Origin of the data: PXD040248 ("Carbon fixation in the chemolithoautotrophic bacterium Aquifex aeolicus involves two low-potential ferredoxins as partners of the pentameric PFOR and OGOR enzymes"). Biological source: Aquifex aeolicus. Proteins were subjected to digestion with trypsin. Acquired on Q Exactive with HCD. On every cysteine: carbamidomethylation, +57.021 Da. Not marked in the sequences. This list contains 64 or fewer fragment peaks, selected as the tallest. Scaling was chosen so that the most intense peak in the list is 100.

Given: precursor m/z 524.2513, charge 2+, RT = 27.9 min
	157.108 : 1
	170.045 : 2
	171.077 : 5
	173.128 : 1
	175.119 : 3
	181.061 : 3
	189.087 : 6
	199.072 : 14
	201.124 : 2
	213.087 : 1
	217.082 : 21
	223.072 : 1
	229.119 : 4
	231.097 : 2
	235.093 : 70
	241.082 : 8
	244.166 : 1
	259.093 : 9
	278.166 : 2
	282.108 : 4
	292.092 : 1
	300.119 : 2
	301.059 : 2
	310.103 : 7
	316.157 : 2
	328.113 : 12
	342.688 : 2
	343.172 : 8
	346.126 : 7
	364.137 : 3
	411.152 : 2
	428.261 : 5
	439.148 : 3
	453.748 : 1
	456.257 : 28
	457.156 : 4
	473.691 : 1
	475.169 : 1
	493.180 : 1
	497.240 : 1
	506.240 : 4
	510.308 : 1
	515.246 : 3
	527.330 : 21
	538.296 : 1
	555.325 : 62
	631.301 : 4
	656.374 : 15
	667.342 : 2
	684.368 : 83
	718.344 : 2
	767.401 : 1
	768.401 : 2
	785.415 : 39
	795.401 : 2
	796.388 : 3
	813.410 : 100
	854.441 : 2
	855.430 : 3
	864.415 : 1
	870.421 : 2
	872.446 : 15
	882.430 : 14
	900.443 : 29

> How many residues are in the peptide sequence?
9 residues long.

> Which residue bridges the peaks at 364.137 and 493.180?
The interval measures 129.043 and matches glutamate (E), residue mass 129.043.

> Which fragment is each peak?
[(235.09, "y2 +SE"), (364.14, "y3 +E"), (493.18, "y4 +E"), (343.17, "b3 +RGE"), (456.26, "b4 +I"), (555.33, "b5 +V"), (278.17, "b5++"), (684.37, "b6 +E"), (342.69, "b6++"), (813.41, "b7 +E"), (900.44, "b8 +S"), (217.08, "y2-H2O"), (346.13, "y3-H2O"), (475.17, "y4-H2O"), (538.30, "b5-NH3"), (667.34, "b6-NH3"), (795.40, "b7-H2O"), (796.39, "b7-NH3"), (882.43, "b8-H2O"), (428.26, "a4"), (527.33, "a5"), (656.37, "a6"), (785.42, "a7"), (872.45, "a8"), (515.25, "precursor-H2O++"), (201.12, "int VE-CO"), (229.12, "int VE"), (231.10, "int EE-CO"), (241.08, "int EE-H2O"), (259.09, "int EE")]

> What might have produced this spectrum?
  RGEIVEESE (0.99)

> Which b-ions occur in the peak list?
b3, b4, b5, b6, b7 and b8.

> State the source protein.
2-oxoglutarate:ferredoxin oxidoreductase (aq_1166, O67228), residues 236 to 244.